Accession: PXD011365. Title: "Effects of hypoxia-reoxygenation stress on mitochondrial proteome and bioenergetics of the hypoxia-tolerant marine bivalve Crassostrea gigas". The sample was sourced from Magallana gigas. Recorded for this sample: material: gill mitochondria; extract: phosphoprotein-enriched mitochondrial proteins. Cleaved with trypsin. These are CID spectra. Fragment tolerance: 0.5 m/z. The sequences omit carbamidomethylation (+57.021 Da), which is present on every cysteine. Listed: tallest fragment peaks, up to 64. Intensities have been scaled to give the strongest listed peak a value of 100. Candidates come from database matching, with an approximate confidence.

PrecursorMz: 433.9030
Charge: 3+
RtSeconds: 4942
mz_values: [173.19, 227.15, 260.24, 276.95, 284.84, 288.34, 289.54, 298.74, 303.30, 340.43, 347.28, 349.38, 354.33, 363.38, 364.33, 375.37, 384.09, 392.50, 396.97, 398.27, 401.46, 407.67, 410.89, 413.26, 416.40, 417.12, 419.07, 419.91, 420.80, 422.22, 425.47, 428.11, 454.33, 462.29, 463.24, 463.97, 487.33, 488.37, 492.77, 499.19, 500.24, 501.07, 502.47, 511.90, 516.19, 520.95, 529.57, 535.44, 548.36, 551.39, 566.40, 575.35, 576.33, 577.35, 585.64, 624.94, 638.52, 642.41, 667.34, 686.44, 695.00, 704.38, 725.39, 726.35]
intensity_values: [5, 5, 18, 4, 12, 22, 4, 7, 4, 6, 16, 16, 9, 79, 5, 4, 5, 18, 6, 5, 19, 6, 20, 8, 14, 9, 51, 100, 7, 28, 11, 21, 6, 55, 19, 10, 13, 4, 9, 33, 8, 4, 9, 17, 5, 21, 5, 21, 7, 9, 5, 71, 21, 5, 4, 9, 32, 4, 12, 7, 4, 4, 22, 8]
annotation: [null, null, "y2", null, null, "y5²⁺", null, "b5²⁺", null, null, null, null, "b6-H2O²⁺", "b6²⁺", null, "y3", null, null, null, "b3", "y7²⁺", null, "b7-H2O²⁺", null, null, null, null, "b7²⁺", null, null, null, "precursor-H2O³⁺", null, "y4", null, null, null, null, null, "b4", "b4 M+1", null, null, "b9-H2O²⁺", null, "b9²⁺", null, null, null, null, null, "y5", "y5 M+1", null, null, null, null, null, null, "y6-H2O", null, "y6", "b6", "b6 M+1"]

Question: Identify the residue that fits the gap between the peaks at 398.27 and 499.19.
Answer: Measured gap 100.92 versus residue mass 101.05: a match to threonine (T).

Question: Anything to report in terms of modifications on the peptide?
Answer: Nope.

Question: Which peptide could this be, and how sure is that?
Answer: IHFTPELSDLK (firm)